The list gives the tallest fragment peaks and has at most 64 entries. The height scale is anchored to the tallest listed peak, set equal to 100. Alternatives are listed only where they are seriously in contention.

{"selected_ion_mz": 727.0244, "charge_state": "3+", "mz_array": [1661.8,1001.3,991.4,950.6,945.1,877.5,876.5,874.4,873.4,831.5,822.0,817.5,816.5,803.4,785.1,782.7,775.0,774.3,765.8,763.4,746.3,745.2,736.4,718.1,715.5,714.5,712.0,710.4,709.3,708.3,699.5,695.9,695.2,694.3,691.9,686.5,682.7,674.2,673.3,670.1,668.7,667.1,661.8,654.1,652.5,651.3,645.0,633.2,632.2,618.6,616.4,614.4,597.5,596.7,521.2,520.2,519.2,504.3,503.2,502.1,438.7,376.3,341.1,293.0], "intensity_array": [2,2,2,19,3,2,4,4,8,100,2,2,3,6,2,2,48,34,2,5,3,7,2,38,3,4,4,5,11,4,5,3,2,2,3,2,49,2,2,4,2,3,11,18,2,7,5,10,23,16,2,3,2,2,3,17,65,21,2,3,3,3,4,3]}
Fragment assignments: [(293.0, "y2 +NC[Carbamidomethyl]"), (519.2, "y4 +PE"), (632.2, "y5 +I"), (745.2, "y6 +L"), (816.5, "y7 +A"), (873.4, "y8 +G"), (616.4, "b3 +[TMT6plex]-VTW"), (763.4, "b4 +F"), (876.5, "b5 +L"), (991.4, "b6 +D"), (618.6, "b8++ +DE"), (654.1, "b9++ +A"), (682.7, "b10++ +G"), (718.1, "b11++ +A"), (774.3, "b12++ +L"), (502.1, "y4-NH3"), (673.3, "b10-H2O++"), (822.0, "b13-H2O++"), (709.3, "b11-H2O++ or b11-NH3++"), (520.2, "y4 isotope"), (633.2, "y5 isotope"), (746.3, "y6 isotope"), (874.4, "y8 isotope"), (877.5, "b5 isotope")]
Rank 1: [TMT6plex]-VTWFLDDEAGALIPENC[Carbamidomethyl] - secure
PTMs: a TMT 6/10/11-plex tag on the N-terminus and carbamidomethylation on C17 | Calculated monoisotopic mass: 2178.0506 Da | Matched intensity: 52% | Protein: 6-phosphogluconolactonase 4 (SOL4, P53315) | Species: Saccharomyces cerevisiae | Residues whose order the peaks leave open: V1-W3, D7-E8, P14-E15, N16-C17

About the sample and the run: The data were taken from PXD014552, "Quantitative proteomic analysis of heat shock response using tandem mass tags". Material from Saccharomyces cerevisiae was analysed. Sample details: run type: fraction series; method: TMT 2-plex, multinotch SPS-MS3, Orbitrap Fusion; fraction: super-fraction 4. Fragment masses are of low resolution, good to about 0.5 m/z.